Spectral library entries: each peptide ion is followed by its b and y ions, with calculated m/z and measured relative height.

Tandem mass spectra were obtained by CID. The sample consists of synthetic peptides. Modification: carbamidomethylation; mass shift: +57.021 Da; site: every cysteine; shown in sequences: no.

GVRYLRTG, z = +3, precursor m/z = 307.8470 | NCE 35
157.097 8 b2
177.087 2 y2
295.176 10 b5^2
313.198 2 b3
333.188 20 y3
373.227 9 b6^2
383.222 100 y6^2
423.751 2 b7^2
432.756 4 y7^2
446.272 4 y4
476.262 1 b4

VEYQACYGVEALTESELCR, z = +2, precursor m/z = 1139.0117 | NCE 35
335.150 4 y2
392.182 2 b3
448.234 10 y3
520.240 4 b4
539.763 1 y9^2
577.276 12 y4
591.277 6 b5
604.285 2 y10^2
664.308 53 y5
682.330 1 y12^2
751.308 11 b6
763.861 2 y13^2
793.351 35 y6
843.877 12 y14^2
879.395 5 y15^2
894.399 100 y7
914.371 20 b7
943.425 12 y16^2
971.393 21 b8
1007.483 54 y8
1024.956 32 y17^2
1070.461 45 b9
1078.520 65 y9
1089.478 6 y18^2
1199.504 26 b10
1207.562 92 y10
1270.541 28 b11
1306.631 19 y11
1363.652 86 y12
1383.625 39 b12
1484.673 9 b13
1526.716 35 y13
1613.715 19 b14
1686.746 32 y14
1700.747 5 b15
1757.783 28 y15
1829.790 3 b16
1885.842 4 y16
1942.874 6 b17

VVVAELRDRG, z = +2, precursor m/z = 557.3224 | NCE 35
199.144 10 b2
232.140 24 y2
298.213 6 b3
308.680 18 y5^2
347.167 7 y3
369.250 3 b4
373.201 2 y6^2
384.242 2 b7^2
408.720 4 y7^2
441.756 2 b8^2
458.254 18 y8^2
498.292 5 b5
503.268 2 y4
507.788 6 y9^2
519.806 100 b9^2
611.376 1 b6
616.353 6 y5
745.395 2 y6
767.477 9 b7
816.432 4 y7
882.504 55 b8
915.501 4 y8

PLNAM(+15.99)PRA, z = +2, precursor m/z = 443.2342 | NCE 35
211.144 27 b2
325.187 15 b3
338.166 1 y6^2
343.209 23 y3
394.708 3 y7^2
396.224 5 b4
398.710 7 b7^2
490.244 12 y4
543.260 8 b5
561.281 21 y5
675.324 100 y6
788.408 13 y7